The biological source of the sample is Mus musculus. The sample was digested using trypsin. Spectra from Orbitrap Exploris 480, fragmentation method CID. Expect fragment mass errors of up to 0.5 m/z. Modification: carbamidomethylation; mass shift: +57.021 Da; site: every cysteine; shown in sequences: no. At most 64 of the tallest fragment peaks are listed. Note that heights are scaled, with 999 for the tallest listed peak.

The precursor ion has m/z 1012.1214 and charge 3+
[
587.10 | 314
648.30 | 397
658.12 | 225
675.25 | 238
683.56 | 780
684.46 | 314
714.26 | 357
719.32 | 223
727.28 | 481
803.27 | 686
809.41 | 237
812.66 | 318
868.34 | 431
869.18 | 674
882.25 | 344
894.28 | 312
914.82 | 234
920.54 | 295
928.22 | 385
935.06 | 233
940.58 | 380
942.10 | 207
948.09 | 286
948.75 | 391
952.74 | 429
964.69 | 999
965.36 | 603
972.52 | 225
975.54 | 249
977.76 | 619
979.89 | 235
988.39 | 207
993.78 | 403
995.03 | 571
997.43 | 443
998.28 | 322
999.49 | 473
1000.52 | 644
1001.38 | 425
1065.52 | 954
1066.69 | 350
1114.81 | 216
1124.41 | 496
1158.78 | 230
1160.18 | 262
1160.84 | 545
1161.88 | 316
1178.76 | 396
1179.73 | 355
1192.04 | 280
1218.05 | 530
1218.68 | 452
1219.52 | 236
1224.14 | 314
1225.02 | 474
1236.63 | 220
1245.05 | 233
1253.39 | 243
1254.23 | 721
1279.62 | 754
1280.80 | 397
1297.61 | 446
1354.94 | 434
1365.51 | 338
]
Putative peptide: TPQNSADCTYN[Deamidated]LSSTLTLTSTQ[Deamidated]YNSHK
Chance of being right: 0.35
Other contenders: TPQNSADCTYN[Deamidated]LSSTLTLTSTQYNSHK at M+1 (confidence 0.30); TPQNSADCTYN[Deamidated]LSSTLTLTSTQYN[Deamidated]SHK (confidence 0.20); none of these (confidence 0.15)
Neutral mass: 3033.342 Da
Matched peaks (top candidate):
  648.30 y5+
  714.26 b7+
  727.28 b13++
  965.36 y8+
  975.54 b9+
  1218.68 y21++
  1245.05 y22-H2O++
  1253.39 b11+
  1254.23 y22++
  1297.61 y23++
  1354.94 y24++